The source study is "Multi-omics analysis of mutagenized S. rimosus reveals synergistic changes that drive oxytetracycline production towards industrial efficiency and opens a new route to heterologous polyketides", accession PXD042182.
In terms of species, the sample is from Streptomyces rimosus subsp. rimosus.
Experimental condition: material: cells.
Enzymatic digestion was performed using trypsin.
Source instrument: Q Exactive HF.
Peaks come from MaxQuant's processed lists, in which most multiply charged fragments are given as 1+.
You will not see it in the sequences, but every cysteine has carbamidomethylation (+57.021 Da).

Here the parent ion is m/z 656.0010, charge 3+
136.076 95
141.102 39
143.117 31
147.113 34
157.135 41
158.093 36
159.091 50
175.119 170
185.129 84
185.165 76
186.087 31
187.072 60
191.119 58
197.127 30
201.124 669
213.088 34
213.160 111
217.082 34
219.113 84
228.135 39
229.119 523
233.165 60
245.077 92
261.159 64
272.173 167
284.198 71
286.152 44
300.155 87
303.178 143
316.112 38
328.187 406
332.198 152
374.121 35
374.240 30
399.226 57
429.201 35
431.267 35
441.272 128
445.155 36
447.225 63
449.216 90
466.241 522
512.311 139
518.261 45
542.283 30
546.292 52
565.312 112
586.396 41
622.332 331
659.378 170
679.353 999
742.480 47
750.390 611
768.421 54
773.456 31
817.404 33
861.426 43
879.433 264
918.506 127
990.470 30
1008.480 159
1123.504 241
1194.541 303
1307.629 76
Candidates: {"DIVLAFLADEEAGGVYGAR": "99%"}
Error: -1.6 ppm
Bonds covered: 16 of 18
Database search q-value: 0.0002
Neutral mass: 1964.981 Da
Order not shown by the fragments: D1-I2, G17-A18
Peaks accounted for: 175.119 -> y1, 303.178 -> y3, 466.241 -> y4, 565.312 -> y5, 622.332 -> y6, 679.353 -> y7, 750.390 -> y8, 879.433 -> y9, 1008.480 -> y10, 1123.504 -> y11, 1194.541 -> y12, 1307.629 -> y13, 229.119 -> b2, 328.187 -> b3, 441.272 -> b4, 512.311 -> b5, 659.378 -> b6, 158.093 -> y1-NH3, 286.152 -> y3-NH3, 449.216 -> y4-NH3, 861.426 -> y9-H2O, 990.470 -> y10-H2O, 201.124 -> a2, 157.135 -> LA-CO internal, 185.129 -> LA internal, 185.165 -> IV-CO internal, 186.087 -> AGG internal, 187.072 -> AD internal, 191.119 -> AF-CO internal, 213.160 -> IV internal, 217.082 -> DE-CO internal, 219.113 -> AF internal, 233.165 -> FL-CO internal, 245.077 -> DE internal, 261.159 -> FL internal, 284.198 -> VLA internal, 300.155 -> LAD internal, 316.112 -> ADE internal, 332.198 -> LAF internal, 374.121 -> DEE internal, 429.201 -> LADE internal, 431.267 -> VLAF internal, 445.155 -> ADEE internal, 447.225 -> FLAD internal, 136.076 -> imm Y